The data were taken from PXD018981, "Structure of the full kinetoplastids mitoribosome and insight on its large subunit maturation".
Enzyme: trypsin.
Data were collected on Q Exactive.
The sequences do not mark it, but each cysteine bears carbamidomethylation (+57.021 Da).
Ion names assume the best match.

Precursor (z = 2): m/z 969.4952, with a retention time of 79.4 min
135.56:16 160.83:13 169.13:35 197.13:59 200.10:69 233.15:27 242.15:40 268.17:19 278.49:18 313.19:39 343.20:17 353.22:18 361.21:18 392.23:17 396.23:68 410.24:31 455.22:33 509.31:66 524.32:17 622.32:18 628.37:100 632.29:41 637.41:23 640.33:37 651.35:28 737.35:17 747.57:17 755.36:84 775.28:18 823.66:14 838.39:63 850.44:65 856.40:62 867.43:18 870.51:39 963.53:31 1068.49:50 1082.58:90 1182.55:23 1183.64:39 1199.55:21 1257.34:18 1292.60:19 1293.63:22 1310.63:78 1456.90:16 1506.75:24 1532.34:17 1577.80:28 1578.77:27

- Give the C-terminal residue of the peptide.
  Residue: threonine (T).

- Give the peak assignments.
  y2 = 233.15 | y3 = 361.21 | y6 = 628.37 | y8 = 870.51 | y10 = 1082.58 | y11 = 1183.64 | b3 = 353.22 | b4 = 410.24 | b6 = 640.33 | b7 = 755.36 | b8 = 856.40 | b10 = 1068.49 | b12 = 1310.63 | b14 = 1506.75 | b15 = 1577.80 | y3-H2O = 343.20 | b4-H2O = 392.23 | b6-H2O = 622.32 | b7-H2O = 737.35 | b8-H2O = 838.39 | b12-H2O = 1292.60 | a2 = 197.13 | int AQ = 200.10 | int QI = 242.15 | int PVA = 268.17 | int AQI = 313.19 | int PVAQ = 396.23 | int PDNK = 455.22 | int PVAQI = 509.31

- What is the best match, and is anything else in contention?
  [Gln->pyro-Glu]-QIKGTEDTPDNKPVAQIT
Confidence: 99%

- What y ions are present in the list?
  y2, y3, y6, y8, y10 and y11.

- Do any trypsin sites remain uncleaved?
  Yes; the enzyme missed 1, after K3.

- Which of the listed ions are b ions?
  b3, b4, b6, b7, b8, b10, b12, b14 and b15.